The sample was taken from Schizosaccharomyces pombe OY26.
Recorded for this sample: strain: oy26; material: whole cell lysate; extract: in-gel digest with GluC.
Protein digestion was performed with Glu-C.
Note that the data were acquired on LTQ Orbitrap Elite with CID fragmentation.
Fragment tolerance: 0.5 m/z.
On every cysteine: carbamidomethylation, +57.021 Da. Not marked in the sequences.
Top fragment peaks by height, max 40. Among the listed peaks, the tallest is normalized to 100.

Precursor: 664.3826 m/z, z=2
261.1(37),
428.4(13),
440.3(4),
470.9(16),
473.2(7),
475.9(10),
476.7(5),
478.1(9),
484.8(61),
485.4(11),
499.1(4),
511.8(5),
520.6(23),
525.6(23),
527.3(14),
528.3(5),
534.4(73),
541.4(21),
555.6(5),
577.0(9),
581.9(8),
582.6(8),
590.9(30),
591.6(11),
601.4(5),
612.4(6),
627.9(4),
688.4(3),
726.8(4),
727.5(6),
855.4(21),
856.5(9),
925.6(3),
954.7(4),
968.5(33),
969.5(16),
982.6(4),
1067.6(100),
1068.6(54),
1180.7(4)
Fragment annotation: 261.1 y2 | 473.2 y4 | 601.4 y5 | 688.4 y6 | 527.3 b5 | 727.5 b7 | 855.4 b8 | 428.4 b8^2 | 968.5 b9 | 484.8 b9^2 | 1067.6 b10 | 534.4 b10^2 | 1180.7 b11 | 590.9 b11^2 | 499.1 a5 | 612.4 a6 | 528.3 b5 13C | 856.5 b8 13C | 969.5 b9 13C | 1068.6 b10 13C
Top hit: AALDRISQLVLE
Confidence: high
Mods: none | Theoretical neutral mass: 1326.7507 Da | Share of listed intensity explained: 73% | Bonds covered: 7 of 11 | Source protein: Alcohol dehydrogenase 4 (adh4, Q09669) | Residues: 361-372 | Precursor neutral mass: 1326.751 Da | Residues whose order the peaks leave open: A1-R5